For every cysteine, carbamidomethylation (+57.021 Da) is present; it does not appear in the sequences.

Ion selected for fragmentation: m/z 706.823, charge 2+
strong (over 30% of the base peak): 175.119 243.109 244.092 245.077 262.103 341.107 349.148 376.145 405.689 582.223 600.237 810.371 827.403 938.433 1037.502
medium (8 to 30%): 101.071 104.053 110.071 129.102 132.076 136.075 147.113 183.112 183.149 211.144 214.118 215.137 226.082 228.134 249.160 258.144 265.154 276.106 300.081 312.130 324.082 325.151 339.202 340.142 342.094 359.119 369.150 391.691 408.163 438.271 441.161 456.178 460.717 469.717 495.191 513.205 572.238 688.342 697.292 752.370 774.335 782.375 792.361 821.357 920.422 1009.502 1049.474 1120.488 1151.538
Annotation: imm Q at 101.071, imm H at 110.071, internal PL-CO at 183.149, internal PL at 211.144, internal VN at 214.118, internal QV at 228.134, internal NQ at 243.109, y2-H2O at 244.092, y2-NH3 at 245.077, y2 at 262.103, b3 at 312.130, internal PLQ at 339.202, b8-H2O++ at 340.142, b8++ at 349.148, y3-NH3 at 359.119, b4 at 369.150, y3 at 376.145, b9++ at 405.689, internal PLQV at 438.271, b5 at 456.178, b10-H2O++ at 460.717, b10++ at 469.717, b6-H2O at 495.191, b6 at 513.205, a7 at 572.238, b7-H2O at 582.223, b7 at 600.237, b8 at 697.292, a9 at 782.375, b9-H2O at 792.361, b9 at 810.371, b10-H2O at 920.422, b10 at 938.433, a11 at 1009.502, b11 at 1037.502, b12 at 1151.538
Proposed peptide: SSHGSGSPLQVNQD
Posterior probability: 99%
Calculated monoisotopic mass: 1411.6328 Da
Share of listed intensity explained: 69%
Protein: LBH domain containing 1 (Lbhd1, A0A087WPA0)
Protein's organism: Mus musculus
Observed mass: 1411.631 Da

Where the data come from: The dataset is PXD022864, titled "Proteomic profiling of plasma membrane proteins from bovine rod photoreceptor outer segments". The study covers Bos taurus and Mus musculus. Conditions of this sample: material: retina serial section; section number: 4. Protease used: trypsin. Peptides were fragmented with HCD and the spectra were recorded on Q Exactive HF.